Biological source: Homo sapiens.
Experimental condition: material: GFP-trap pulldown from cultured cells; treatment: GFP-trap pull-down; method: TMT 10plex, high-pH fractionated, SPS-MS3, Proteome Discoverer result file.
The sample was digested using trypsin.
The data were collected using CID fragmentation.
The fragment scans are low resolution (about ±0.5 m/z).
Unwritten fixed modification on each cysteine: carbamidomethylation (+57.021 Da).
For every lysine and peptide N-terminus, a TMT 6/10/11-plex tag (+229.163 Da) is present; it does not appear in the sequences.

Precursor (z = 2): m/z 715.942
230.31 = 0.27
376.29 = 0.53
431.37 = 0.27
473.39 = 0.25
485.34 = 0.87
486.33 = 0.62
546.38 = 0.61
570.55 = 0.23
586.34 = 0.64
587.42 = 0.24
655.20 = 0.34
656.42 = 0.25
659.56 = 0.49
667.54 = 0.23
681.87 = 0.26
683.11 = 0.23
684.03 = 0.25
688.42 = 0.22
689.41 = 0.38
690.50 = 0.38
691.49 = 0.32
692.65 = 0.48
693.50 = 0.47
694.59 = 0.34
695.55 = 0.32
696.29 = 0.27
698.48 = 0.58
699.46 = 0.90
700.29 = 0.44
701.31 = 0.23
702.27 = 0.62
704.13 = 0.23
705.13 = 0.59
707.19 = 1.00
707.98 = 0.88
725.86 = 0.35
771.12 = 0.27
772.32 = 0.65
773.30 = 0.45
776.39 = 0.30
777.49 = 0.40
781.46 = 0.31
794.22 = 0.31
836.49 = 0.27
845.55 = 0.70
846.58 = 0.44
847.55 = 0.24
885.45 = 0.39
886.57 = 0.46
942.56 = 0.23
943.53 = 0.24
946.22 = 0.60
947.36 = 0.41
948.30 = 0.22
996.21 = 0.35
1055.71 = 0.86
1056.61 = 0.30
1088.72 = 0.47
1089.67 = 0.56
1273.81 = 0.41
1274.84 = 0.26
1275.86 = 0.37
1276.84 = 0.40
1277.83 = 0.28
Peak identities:
376.29  y1 +K
546.38  y3 +GI
659.56  y4 +L
845.55  y5 +W
1088.72  y7 +NE
586.34  b3 +INE
885.45  b5 +WL
942.56  b6 +G
1055.71  b7 +I
707.19  parent-H2O++
587.42  b3 isotope
846.58  y5 isotope
1056.61  b7 isotope
Candidate: INEWLGIK
Certainty: very strong, 99%
Mods: only the fixed ones
Elemental formula: C62[13C]8H113N13[15N]2O16
Intensity explained: 26%
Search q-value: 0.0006
Protein's organism: Homo sapiens
Precursor neutral mass: 1429.869 Da
Order not fixed by the main ion series: N2-E3